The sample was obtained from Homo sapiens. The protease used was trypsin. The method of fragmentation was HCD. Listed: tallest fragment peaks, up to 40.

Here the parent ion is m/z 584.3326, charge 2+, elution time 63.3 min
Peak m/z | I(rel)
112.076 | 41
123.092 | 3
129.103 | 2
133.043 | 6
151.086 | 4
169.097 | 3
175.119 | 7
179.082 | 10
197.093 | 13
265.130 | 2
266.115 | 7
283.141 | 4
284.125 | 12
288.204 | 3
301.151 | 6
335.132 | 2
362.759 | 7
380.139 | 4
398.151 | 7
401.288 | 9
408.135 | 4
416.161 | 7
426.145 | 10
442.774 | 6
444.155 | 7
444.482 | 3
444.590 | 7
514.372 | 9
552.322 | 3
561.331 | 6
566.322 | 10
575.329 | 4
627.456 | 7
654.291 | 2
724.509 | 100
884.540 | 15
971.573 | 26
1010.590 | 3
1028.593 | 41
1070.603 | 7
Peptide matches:
- [Acetyl]-PGSC[Carbamidomethyl]PIILIR (0.99)
Chemical formula: C52H90N14O14S | Calculated monoisotopic mass: 1166.6482 Da | Mass error: +2.1 ppm | Explained intensity: 83% | Protein's organism: Homo sapiens | Observed mass: 1166.651 Da | Order not fixed by the main ion series: none
Ions assigned: [(112.08, "a_1"), (133.04, "Imm-C(cam)"), (169.10, "a_2"), (175.12, "y_1"), (179.08, "b_2-H2O"), (197.09, "b_2"), (266.12, "b_3-H2O"), (284.13, "b_3"), (288.20, "y_2"), (362.76, "y_6++"), (401.29, "y_3"), (416.16, "a_4"), (426.15, "b_4-H2O"), (442.77, "y_7++"), (444.16, "b_4"), (514.37, "y_4"), (575.33, "precursor-H2O++"), (627.46, "y_5"), (654.29, "b_6"), (724.51, "y_6"), (884.54, "y_7"), (971.57, "y_8"), (1010.59, "y_9-H2O"), (1028.59, "y_9")]